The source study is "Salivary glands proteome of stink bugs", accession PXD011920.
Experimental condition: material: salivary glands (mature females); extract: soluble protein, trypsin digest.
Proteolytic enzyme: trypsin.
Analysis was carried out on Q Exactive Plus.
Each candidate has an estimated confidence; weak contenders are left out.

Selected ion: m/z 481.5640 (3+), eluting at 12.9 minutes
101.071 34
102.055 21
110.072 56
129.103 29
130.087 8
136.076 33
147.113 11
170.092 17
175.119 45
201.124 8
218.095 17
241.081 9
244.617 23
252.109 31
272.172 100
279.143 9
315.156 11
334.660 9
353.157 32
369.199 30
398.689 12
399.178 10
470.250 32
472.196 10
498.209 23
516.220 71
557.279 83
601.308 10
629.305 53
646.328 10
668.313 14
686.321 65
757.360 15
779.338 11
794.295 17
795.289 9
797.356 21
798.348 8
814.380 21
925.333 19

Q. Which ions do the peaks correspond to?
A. 175.119 y1 | 369.199 y3 | 470.250 y4 | 557.279 y5 | 279.143 y5++ | 686.321 y6 | 814.380 y7 | 252.109 b2 | 353.157 b3 | 516.220 b4 | 629.305 b5 | 315.156 b5++ | 757.360 b6 | 668.313 y6-H2O | 334.660 y6-H2O++ | 797.356 y7-NH3 | 398.689 y7-H2O++ | 399.178 y7-NH3++ | 498.209 b4-H2O | 601.308 a5 | 101.071 imm(Q) | 102.055 imm(E) | 110.072 imm(H) | 136.076 imm(Y)

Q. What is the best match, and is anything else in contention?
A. HNTYLQESTGHR, probability 0.99